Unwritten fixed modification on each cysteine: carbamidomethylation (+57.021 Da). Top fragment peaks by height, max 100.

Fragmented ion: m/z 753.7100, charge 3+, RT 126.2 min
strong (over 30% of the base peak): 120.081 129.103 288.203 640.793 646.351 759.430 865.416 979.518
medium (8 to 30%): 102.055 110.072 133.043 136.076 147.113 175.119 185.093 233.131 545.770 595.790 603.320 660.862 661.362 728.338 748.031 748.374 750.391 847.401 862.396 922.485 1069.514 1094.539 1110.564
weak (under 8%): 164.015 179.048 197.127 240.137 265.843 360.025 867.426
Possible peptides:
- EAFRVFDKDGN(+0.98)GYISAAELR (0.95)
Theoretical neutral mass: 2258.0968 Da
Error: +5.0 ppm
Bonds covered: 10 of 19
Observed mass: 2258.108 Da
Order not fixed by the main ion series: E1-V5, K8-G10, S15-E18
What each peak is:
- 175.12: y1 +R
- 288.20: y2 +L
- 646.35: y6
- 759.43: y7 +I
- 922.49: y8 +Y
- 979.52: y9 +G
- 1094.54: y10 +N(+0.98)
- 603.32: b5
- 750.39: b6 +F
- 865.42: b7 +D
- 640.79: b11^2
- 847.40: b7-H2O
- 545.77: b9-H2O^2
- 102.06: a1
- 748.03: precursor-NH3^3
- 120.08: Imm-F
- 136.08: Imm-Y

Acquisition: The sample originates from Homo sapiens. Conditions of this sample: material: peripheral blood mononuclear cells; treatment: inflammatory stimulation plus dexamethasone; extract: cytoplasmic proteins. Proteolysis was carried out with trypsin. Frag. method: HCD.